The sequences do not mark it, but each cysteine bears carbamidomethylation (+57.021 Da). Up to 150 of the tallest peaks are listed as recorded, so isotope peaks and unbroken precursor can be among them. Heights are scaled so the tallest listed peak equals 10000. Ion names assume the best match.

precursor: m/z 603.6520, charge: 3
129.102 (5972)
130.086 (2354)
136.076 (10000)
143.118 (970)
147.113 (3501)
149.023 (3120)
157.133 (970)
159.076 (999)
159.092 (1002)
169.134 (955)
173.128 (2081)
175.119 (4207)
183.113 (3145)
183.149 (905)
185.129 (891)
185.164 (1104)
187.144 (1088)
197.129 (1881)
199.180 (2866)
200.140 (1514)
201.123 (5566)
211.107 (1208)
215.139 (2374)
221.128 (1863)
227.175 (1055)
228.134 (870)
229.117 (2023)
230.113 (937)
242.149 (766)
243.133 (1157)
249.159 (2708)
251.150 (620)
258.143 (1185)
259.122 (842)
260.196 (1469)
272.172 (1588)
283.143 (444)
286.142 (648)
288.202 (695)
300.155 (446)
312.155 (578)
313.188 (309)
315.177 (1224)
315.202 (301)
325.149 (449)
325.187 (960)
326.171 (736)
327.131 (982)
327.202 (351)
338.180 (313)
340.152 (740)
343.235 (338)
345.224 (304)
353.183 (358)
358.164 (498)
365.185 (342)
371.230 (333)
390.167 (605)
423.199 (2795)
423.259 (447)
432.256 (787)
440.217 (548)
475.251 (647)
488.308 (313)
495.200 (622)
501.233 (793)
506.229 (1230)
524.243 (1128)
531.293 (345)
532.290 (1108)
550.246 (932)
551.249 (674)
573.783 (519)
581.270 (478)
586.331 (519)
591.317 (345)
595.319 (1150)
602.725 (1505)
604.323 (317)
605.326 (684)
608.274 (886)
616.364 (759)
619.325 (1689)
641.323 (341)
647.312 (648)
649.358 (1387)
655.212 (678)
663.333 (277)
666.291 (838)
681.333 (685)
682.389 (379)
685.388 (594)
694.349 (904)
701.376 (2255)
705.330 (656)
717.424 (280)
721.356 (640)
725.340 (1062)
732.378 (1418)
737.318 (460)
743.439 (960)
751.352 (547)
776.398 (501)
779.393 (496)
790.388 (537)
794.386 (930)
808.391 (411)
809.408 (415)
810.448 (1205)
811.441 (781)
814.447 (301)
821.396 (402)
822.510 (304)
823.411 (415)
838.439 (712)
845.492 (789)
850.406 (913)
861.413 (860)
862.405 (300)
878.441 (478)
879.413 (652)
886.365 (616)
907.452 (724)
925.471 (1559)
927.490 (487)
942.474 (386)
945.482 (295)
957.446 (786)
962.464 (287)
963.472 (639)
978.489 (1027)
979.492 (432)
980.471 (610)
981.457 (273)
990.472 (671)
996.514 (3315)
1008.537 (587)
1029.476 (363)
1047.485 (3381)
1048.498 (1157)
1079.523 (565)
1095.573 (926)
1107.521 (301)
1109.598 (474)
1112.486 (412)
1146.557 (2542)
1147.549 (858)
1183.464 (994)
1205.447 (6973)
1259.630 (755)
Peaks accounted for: y1 at 147.113; y2 at 260.196; y4 at 488.308; y6 at 616.364; y8 at 810.448; y9 at 925.471; y10 at 996.514; y11 at 1109.598; y13^2 at 619.325; b2 at 229.117; b3 at 358.164; y1-H2O at 129.102; y1-NH3 at 130.086; y9-H2O at 907.452; y10-H2O at 978.489; b2-H2O at 211.107; b3-H2O at 340.152; a2 at 201.123; y10-H2O isotope at 979.492
Ranked matches: {"EVELTGALADGHGAEVLK": 0.90}
Mods: none
Formula: C78H129N21O28
Theoretical neutral mass: 1807.9316 Da
Share of listed intensity explained: 21%
Cleavages seen: 11 of 17
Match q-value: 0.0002
Protein match: Protein kinase (A0A3Q0KIA3)
Position in protein: 195-212
Precursor neutral mass: 1807.934 Da

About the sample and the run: Biological source: Schistosoma mansoni. Conditions of this sample: material: male posterior third (back end); time: adult, 45 days after mouse infection; sex: male. Cleaved with trypsin.